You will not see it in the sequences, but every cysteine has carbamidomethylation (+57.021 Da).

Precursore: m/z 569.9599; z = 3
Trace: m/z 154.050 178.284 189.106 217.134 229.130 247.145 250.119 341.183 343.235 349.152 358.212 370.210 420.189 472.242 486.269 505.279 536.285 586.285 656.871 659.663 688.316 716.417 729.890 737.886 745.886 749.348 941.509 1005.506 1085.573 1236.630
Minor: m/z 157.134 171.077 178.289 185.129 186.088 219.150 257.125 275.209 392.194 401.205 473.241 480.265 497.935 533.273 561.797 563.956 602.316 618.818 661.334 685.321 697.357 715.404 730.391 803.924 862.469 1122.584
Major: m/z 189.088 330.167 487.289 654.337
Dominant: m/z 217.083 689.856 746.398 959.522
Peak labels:
275.209	y2 +KK
487.289	y4 +PD
602.316	y5 +D
715.404	y6 +I
862.469	y7 +F
959.522	y8 +P
480.265	y8++
1122.584	y9 +Y
561.797	y9++
1236.630	y10 +N
618.818	y10++
654.337	y11++ +A
689.856	y12++ +A
746.398	y13++ +L
497.935	y13+++
217.083	b2 +SE
330.167	b3 +L
401.205	b4 +A
472.242	b5 +A
586.285	b6 +N
749.348	b7 +Y
941.509	y8-H2O
737.886	y13-NH3++
189.088	a2
563.956	precursor-H2O+++
157.134	internal LA-CO
185.129	internal LA
186.088	internal AN
257.125	internal AAN
341.183	internal PDK
349.152	internal ANY
358.212	internal PFI
370.210	internal LAAN
420.189	internal AANY
473.241	internal PFID
685.321	internal PFIDPD
Potential peptides:
* SELAANYPFIDPDKK (0.99)
Error: +3.7 ppm
Bond coverage: 11 of 14
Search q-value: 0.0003
Protein: UDP-N-acetylglucosamine 2-epimerase (wecB, Q8XAR8)
Protein's organism: Escherichia coli
Precursor neutral mass: 1706.858 Da

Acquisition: Taxon: Escherichia coli. Proteins were digested with trypsin. MS instrument: Orbitrap Fusion Lumos | fragmentation: HCD.